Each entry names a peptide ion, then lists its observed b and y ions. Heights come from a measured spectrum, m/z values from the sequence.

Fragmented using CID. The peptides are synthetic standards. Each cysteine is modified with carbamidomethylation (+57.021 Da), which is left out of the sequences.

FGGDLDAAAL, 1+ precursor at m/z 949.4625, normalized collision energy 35
377.146|4% = b4+;
490.230|3% = b5+;
573.324|2% = y6+;
605.257|13% = b6+;
676.294|18% = b7+;
745.373|1% = y8+;
747.331|61% = b8+;
802.394|1% = y9+;
818.368|100% = b9+

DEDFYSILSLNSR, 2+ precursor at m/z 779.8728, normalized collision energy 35
245.077|7% = b2+;
262.151|5% = y2+;
360.104|10% = b3+;
376.194|23% = y3+;
489.278|27% = y4+;
507.172|12% = b4+;
526.790|2% = y9++;
576.310|100% = y5+;
600.325|2% = y10++;
657.838|5% = y11++;
670.235|30% = b5+;
689.394|85% = y6+;
722.359|23% = y12++;
757.268|41% = b6+;
802.478|20% = y7+;
870.352|23% = b7+;
889.510|54% = y8+;
983.436|52% = b8+;
1052.573|40% = y9+;
1070.468|16% = b9+;
1183.552|7% = b10+;
1199.642|6% = y10+;
1297.595|6% = b11+;
1314.669|11% = y11+;
1384.627|5% = b12+

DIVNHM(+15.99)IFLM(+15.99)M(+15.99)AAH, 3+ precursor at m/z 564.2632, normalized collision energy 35
229.118|12% = b2+;
296.615|4% = y5++;
298.151|2% = y3+;
328.187|3% = b3+;
353.157|15% = y6++;
363.666|1% = b6++;
420.208|8% = b7++;
426.691|25% = y7++;
445.186|10% = y4+;
493.742|36% = b8++;
550.284|13% = b9++;
592.222|36% = y5+;
623.802|10% = b10++;
625.280|5% = y10++;
682.301|33% = y11++;
697.319|5% = b11++;
705.306|44% = y6+;
726.324|3% = b6+;
731.836|95% = y12++;
732.838|100% = b12++;
768.356|5% = b13++;
839.408|19% = b7+;
852.374|22% = y7+;
986.476|10% = b8+;
1099.560|2% = b9+

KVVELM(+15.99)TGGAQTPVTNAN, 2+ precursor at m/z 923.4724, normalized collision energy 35
318.141|2% = y3+;
327.239|3% = b3+;
419.188|10% = y4+;
456.282|4% = b4+;
466.250|2% = b9++;
569.366|7% = b5+;
615.310|58% = y6+;
616.321|10% = b12++;
664.848|1% = b13++;
714.382|3% = b14++;
716.401|38% = b6+;
764.906|5% = b15++;
817.449|12% = b7+;
821.927|16% = b16++;
844.416|8% = y8+;
857.446|98% = b17++;
874.470|10% = b8+;
931.492|4% = b9+;
972.474|5% = y10+;
1002.529|16% = b10+;
1029.496|9% = y11+;
1130.544|48% = y12+;
1231.635|100% = b12+;
1277.579|7% = y13+;
1390.663|6% = y14+;
1427.756|38% = b14+;
1519.706|7% = y15+;
1528.804|10% = b15+;
1618.774|2% = y16+

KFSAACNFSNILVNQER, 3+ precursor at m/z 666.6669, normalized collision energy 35
304.162|10% = y2+;
323.169|3% = y5++;
363.203|3% = b3+;
379.711|7% = y6++;
432.220|9% = y3+;
434.240|2% = b4+;
436.253|5% = y7++;
463.713|5% = b8++;
493.275|4% = y8++;
505.277|7% = b5+;
507.229|3% = b9++;
536.791|4% = y9++;
546.263|69% = y4+;
564.251|14% = b10++;
610.325|3% = y10++;
620.793|100% = b11++;
645.331|94% = y5+;
677.335|22% = b12++;
726.869|27% = b13++;
747.362|2% = y12++;
758.416|91% = y6+;
779.350|2% = b7+;
782.880|2% = y13++;
783.890|9% = b14++;
847.920|30% = b15++;
861.915|2% = y15++;
871.500|8% = y7+;
912.441|18% = b16++;
926.419|7% = b8+;
935.449|3% = y16++;
985.543|7% = y8+;
1013.451|4% = b9+;
1072.575|4% = y9+;
1127.494|6% = b10+;
1240.578|8% = b11+;
1353.662|2% = b12+

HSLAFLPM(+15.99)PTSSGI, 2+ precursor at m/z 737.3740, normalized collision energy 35
276.155|1% = y3+;
363.187|3% = y4+;
409.219|5% = b4+;
556.288|44% = b5+;
561.288|45% = y6+;
599.800|3% = b11++;
643.316|3% = b12++;
669.372|98% = b6+;
671.827|11% = b13++;
708.323|3% = y7+;
766.425|2% = b7+;
805.376|100% = y8+;
913.460|53% = b8+;
918.460|48% = y9+;
1065.529|8% = y10+;
1111.560|9% = b10+;
1136.566|2% = y11+;
1198.593|6% = b11+;
1285.625|1% = b12+

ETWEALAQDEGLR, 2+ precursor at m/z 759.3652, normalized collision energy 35
288.203|3% = y2+;
345.224|13% = y3+;
417.177|2% = b3+;
474.267|14% = y4+;
546.219|7% = b4+;
551.280|1% = y10++;
589.294|39% = y5+;
617.257|11% = b5+;
644.320|21% = y11++;
694.844|5% = y12++;
717.353|55% = y6+;
730.341|46% = b6+;
788.390|100% = y7+;
801.378|24% = b7+;
901.474|41% = y8+;
929.436|15% = b8+;
972.511|33% = y9+;
1044.463|7% = b9+;
1101.553|10% = y10+;
1173.506|10% = b10+;
1230.527|4% = b11+;
1287.633|2% = y11+;
1343.611|11% = b12+

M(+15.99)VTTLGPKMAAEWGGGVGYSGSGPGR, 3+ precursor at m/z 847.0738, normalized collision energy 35
329.193|9% = y3+;
348.159|3% = b3+;
386.215|15% = y4+;
390.685|1% = y8++;
419.196|3% = y9++;
449.206|4% = b4+;
468.730|4% = y10++;
473.247|8% = y5+;
488.254|5% = b9++;
497.241|4% = y11++;
523.772|1% = b10++;
525.752|9% = y12++;
530.268|27% = y6+;
554.263|3% = y13++;
559.291|3% = b11++;
562.291|4% = b5+;
617.300|29% = y7+;
619.312|4% = b6+;
623.812|9% = b12++;
647.302|16% = y14++;
711.823|9% = y15++;
716.365|14% = b7+;
745.363|8% = b14++;
747.342|22% = y16++;
773.873|16% = b15++;
780.363|44% = y8+;
782.861|13% = y17++;
802.384|48% = b16++;
837.385|100% = y9+;
851.918|1% = b17++;
880.429|41% = b18++;
912.428|6% = y19++;
936.453|13% = y10+;
960.955|3% = y20++;
961.961|23% = b19++;
975.500|8% = b9+;
989.465|6% = y21++;
993.475|8% = y11+;
1005.477|52% = b20++;
1033.987|14% = b21++;
1046.007|33% = y22++;
1046.537|30% = b10+;
1050.496|9% = y12+;
1077.503|25% = b22++;
1096.531|24% = y23++;
1106.014|13% = b23++;
1107.518|28% = y13+;
1117.574|5% = b11+;
1147.055|16% = y24++;
1154.541|6% = b24++;
1183.051|8% = b25++;
1196.589|5% = y25++;
1246.617|8% = b12+;
1293.597|10% = y14+;
1432.696|4% = b13+;
1489.718|3% = b14+

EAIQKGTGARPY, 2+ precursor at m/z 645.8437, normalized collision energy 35
201.087|3% = b2+;
279.134|10% = y2+;
314.171|3% = b3+;
425.233|7% = y8++;
435.235|6% = y3+;
442.230|5% = b4+;
489.262|7% = y9++;
506.272|10% = y4+;
545.804|12% = y10++;
555.307|29% = b11++;
563.294|18% = y5+;
570.325|4% = b5+;
581.322|19% = y11++;
627.346|15% = b6+;
664.341|10% = y6+;
721.363|100% = y7+;
728.394|2% = b7+;
849.458|37% = y8+;
856.452|2% = b9+;
977.516|15% = y9+;
1012.553|12% = b10+;
1090.600|2% = y10+

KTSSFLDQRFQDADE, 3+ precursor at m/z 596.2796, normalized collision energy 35
263.087|10% = y2+;
334.124|2% = y3+;
449.151|9% = y4+;
504.723|1% = y8++;
532.280|10% = b9++;
551.282|2% = b5+;
562.236|1% = y9++;
577.210|3% = y5+;
605.814|4% = b10++;
664.366|2% = b6+;
669.844|47% = b11++;
724.278|4% = y6+;
727.357|18% = b12++;
762.876|68% = b13++;
779.393|2% = b7+;
820.389|100% = b14++;
829.868|5% = y14++

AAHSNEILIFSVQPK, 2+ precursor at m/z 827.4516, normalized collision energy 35
244.166|6% = y2+;
280.140|6% = b3+;
367.172|4% = b4+;
372.224|6% = y3+;
471.293|3% = y4+;
475.259|1% = b9++;
481.215|4% = b5+;
558.325|24% = y5+;
592.309|3% = b11++;
610.258|17% = b6+;
644.369|2% = y11++;
687.885|1% = y12++;
705.393|50% = y6+;
723.342|26% = b7+;
754.399|6% = b14++;
756.414|100% = y13++;
791.933|7% = y14++;
818.477|90% = y7+;
836.426|14% = b8+;
931.561|43% = y8+;
949.510|35% = b9+;
1044.645|26% = y9+;
1096.579|24% = b10+;
1173.688|12% = y10+;
1183.611|4% = b11+;
1282.679|5% = b12+;
1287.731|18% = y11+;
1374.763|30% = y12+;
1410.738|23% = b13+

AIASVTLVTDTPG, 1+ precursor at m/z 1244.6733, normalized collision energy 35
656.398|3% = b7+;
755.466|10% = b8+;
856.514|6% = b9+;
971.541|9% = b10+;
1072.589|100% = b11+;
1169.641|1% = b12+